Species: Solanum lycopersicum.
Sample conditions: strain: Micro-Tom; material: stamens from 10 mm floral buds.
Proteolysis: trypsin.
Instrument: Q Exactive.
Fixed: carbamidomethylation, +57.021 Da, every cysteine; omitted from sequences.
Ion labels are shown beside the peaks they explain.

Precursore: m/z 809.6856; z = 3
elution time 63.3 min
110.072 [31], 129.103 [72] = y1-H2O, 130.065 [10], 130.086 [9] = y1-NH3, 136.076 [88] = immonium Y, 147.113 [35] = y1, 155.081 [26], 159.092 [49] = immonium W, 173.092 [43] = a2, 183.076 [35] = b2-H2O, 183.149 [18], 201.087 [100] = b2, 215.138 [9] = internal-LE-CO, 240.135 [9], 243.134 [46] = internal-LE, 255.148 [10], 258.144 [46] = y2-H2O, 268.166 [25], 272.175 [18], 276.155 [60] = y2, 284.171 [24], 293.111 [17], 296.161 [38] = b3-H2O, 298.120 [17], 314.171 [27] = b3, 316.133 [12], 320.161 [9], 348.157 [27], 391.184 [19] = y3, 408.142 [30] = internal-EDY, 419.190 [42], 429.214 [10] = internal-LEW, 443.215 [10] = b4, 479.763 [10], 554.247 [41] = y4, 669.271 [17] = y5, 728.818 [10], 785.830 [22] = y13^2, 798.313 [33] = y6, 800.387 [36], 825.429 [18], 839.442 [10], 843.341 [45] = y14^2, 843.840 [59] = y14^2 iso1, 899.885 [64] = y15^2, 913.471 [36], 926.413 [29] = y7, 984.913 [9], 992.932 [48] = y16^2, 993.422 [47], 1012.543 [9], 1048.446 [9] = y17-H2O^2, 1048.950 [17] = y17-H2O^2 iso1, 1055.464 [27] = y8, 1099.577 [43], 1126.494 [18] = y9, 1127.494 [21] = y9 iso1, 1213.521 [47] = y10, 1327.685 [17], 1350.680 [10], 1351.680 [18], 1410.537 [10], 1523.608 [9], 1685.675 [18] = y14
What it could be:
1) EALEWLDDNQSAEKEDYDEK (prob. 99%)
Mods: none; Calculated mass: 2426.0398 Da; Matched intensity: 68%; Bonds covered: 16 of 19; Precursor neutral mass: 2426.035 Da; Order taken from the database: E1-A2, D8-Q10